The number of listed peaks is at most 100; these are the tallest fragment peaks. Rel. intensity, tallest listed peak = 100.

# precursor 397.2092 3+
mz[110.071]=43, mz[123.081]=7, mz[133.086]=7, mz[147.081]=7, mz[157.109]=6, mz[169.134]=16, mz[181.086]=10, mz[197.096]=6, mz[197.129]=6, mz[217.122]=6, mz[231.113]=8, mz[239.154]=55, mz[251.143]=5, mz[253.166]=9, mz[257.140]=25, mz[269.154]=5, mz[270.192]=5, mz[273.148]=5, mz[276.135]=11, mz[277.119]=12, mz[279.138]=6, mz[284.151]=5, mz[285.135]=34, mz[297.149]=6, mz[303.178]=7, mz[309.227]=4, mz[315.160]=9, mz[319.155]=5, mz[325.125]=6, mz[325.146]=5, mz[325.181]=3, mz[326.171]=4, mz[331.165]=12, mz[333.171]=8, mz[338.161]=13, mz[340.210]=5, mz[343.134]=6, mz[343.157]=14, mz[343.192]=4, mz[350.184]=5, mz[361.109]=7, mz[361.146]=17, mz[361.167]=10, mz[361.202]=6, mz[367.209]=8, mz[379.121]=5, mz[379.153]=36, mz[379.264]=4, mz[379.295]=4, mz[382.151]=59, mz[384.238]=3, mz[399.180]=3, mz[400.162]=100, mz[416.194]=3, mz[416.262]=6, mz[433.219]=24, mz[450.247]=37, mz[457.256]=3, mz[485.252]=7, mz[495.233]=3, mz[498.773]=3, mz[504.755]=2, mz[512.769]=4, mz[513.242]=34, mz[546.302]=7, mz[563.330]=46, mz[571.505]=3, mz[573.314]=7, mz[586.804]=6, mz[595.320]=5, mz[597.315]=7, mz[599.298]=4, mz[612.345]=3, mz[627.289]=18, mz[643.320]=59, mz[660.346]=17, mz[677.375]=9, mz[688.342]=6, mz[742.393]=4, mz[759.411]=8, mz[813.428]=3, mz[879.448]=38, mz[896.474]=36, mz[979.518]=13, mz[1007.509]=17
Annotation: 450.25 -> y3 +RQF, 563.33 -> y4 +L, 677.38 -> y5 +N, 285.14 -> b2 +HF, 400.16 -> b3 +D, 513.24 -> b4 +L, 627.29 -> b5 +N, 896.47 -> b7 +LR, 512.77 -> b8(2+) +Q, 276.14 -> y2-H2O, 277.12 -> y2-NH3, 433.22 -> y3-NH3, 546.30 -> y4-NH3, 660.35 -> y5-NH3, 382.15 -> b3-H2O, 495.23 -> b4-H2O, 879.45 -> b7-NH3, 1007.51 -> b8-NH3, 257.14 -> a2, 485.25 -> a4, 270.19 -> internal-LR, 384.24 -> internal-NLR, 110.07 -> immonium H
Interpretation: HFDLNLRQF, 0.99
Mods: none; Chemical formula: C55H80N16O14; Species: Homo sapiens; Stretches of unproven order: H1-F2

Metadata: Sample from Homo sapiens. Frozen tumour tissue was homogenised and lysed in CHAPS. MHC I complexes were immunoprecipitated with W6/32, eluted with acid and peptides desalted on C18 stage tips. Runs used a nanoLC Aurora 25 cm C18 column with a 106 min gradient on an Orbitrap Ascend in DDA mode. Sample conditions: material: primary tumor tissue (rectum); clinical group: rectum adenocarcinoma; extract: HLA class I peptides (W6/32 immunoprecipitation). The samples were not digested with a protease. Acquisition instrument: Orbitrap Ascend.